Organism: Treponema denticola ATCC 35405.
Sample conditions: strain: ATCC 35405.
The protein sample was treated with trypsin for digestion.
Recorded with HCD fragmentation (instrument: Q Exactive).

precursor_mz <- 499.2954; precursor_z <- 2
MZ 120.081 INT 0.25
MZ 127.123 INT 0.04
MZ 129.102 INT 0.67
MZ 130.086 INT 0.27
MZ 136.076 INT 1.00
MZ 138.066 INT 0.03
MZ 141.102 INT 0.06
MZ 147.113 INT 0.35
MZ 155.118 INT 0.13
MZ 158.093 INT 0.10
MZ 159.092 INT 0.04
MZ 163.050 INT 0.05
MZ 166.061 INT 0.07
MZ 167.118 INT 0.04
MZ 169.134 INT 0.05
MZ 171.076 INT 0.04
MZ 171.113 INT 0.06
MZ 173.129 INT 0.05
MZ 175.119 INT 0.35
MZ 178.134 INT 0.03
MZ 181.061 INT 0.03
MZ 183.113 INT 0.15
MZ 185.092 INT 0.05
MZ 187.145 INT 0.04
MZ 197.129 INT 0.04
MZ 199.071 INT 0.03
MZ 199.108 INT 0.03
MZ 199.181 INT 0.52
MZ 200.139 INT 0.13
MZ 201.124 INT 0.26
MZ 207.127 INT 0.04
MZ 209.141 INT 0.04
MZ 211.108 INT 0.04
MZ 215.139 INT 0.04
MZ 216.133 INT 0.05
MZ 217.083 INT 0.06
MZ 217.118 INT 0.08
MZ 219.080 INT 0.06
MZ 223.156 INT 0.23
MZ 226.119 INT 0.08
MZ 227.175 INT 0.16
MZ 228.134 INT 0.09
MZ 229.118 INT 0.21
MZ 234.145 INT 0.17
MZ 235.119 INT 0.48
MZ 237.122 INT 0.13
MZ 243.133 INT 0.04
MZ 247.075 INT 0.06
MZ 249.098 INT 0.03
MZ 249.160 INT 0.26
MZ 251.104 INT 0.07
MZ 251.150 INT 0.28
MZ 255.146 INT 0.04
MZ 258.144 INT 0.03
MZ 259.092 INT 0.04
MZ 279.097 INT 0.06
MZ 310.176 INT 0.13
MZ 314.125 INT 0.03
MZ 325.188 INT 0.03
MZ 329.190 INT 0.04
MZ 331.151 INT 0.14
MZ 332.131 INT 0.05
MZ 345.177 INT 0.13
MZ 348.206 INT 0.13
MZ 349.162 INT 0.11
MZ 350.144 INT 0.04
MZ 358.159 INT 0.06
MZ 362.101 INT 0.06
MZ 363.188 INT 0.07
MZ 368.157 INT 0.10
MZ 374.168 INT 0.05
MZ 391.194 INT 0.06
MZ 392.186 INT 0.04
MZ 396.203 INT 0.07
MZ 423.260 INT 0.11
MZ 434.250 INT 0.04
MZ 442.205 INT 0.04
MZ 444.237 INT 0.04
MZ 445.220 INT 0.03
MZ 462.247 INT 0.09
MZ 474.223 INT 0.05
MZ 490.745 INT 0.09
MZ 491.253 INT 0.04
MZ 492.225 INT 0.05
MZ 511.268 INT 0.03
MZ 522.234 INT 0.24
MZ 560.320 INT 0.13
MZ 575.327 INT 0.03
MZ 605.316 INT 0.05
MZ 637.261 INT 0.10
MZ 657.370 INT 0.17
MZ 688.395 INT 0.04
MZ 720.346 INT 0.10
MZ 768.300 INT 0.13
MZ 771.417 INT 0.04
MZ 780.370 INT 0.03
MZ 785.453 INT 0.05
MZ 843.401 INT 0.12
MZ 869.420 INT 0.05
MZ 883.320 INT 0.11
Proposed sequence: LLNPHIYK
Assignment confidence: secure, 99%
Could also be: nothing close
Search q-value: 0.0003
Organism: Treponema denticola
Order taken from the database: none
Peak annotations:
129.102: y1-H2O
130.086: y1-NH3
136.076: imm Y
147.113: y1
199.181: a2
227.175: b2
310.176: y2
325.188: int LNP
329.190: y5²⁺
348.206: int PHI
349.162: int NPH
423.260: y3
462.247: int LNPH
511.268: int PHIY
560.320: y4
575.327: b5
657.370: y5
771.417: y6
Apparently also in the isolation window: IDMDMSER/2 at m/z 498.71, with y1 175.119, b2 229.118, y3 391.194, y4 522.234, y5 637.261, y6 768.300